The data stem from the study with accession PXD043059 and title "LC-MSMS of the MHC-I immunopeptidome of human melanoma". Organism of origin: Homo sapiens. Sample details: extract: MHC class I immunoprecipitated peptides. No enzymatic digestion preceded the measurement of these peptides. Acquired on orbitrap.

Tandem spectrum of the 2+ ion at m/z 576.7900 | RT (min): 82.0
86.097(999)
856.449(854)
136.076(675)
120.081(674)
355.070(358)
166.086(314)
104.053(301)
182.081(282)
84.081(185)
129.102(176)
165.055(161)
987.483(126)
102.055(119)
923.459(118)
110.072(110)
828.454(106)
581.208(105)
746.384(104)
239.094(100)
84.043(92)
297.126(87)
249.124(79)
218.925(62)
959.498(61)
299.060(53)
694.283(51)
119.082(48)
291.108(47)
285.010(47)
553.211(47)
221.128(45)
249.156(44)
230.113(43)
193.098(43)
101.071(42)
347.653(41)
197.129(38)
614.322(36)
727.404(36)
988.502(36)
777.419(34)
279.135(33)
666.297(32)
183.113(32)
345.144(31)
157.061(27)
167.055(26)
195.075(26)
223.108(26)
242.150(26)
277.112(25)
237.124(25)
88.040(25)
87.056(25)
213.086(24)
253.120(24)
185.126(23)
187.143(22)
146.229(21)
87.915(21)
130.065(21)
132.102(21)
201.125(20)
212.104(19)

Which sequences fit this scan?
TQIRDLEMF
Confidence: 0.99

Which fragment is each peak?
166.086 → y1 +F
297.126 → y2 +M
923.459 → y7
230.113 → b2 +TQ
614.322 → b5 +IRD
727.404 → b6 +L
856.449 → b7 +E
987.483 → b8 +M
212.104 → b2-H2O
213.086 → b2-NH3
828.454 → a7
959.498 → a8
242.150 → QI internal
84.043 → imm E-H2O
86.097 → imm L/I
88.040 → imm D
101.071 → imm Q
102.055 → imm E
104.053 → imm M
120.081 → imm F

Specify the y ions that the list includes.
y1, y2 and y7.